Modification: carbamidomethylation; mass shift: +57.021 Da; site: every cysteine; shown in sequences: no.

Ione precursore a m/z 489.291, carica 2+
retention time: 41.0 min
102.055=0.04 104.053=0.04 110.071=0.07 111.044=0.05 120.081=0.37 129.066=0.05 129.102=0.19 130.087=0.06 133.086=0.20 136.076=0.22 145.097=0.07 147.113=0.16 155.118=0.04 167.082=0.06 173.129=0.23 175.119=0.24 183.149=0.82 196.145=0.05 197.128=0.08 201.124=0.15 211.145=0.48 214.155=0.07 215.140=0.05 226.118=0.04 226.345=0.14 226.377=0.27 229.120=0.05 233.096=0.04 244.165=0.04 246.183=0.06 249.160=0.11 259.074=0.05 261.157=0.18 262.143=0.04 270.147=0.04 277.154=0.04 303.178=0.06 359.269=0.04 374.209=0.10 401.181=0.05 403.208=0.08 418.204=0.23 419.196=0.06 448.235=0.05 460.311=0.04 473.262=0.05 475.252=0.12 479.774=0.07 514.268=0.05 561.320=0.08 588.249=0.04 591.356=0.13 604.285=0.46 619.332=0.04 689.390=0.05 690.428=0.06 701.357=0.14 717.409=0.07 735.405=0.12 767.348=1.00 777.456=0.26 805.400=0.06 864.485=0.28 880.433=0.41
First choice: LSSVMTIVK
ID confidence: 99%
Modified residues: none
Intensity explained: 19%
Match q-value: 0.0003
Protein match: rRNA methyltransferase 3, mitochondrial (MRM3, Q9HC36)
Observed mass: 976.567 Da
Order taken from the database: none
Peak assignments:
ion	m/z
imm(M)	104.053
y1-18	129.102
y1-17	130.087
y1	147.113
a2	173.129
b2	201.124
y2	246.183
b3-18	270.147
y3	359.269
y4	460.311
y5	591.356
y6	690.428
y7	777.456
y8	864.485

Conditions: The sample under study is from Homo sapiens. The study tests whether a molecular glue-based PROTAC (CV2a), linking a 14-3-3/ERα stabilizer to a VHL ligand, stabilizes the 14-3-3/ERα complex in cells. MCF7 cells were treated with vehicle (DMSO) or 10 µM CV2a for 6 or 24 h, and endogenous 14-3-3 was immunoprecipitated and its interactors were profiled by label-free LC-MS/MS. The digestion used trypsin. Run on Orbitrap Exploris 480, fragmented with HCD.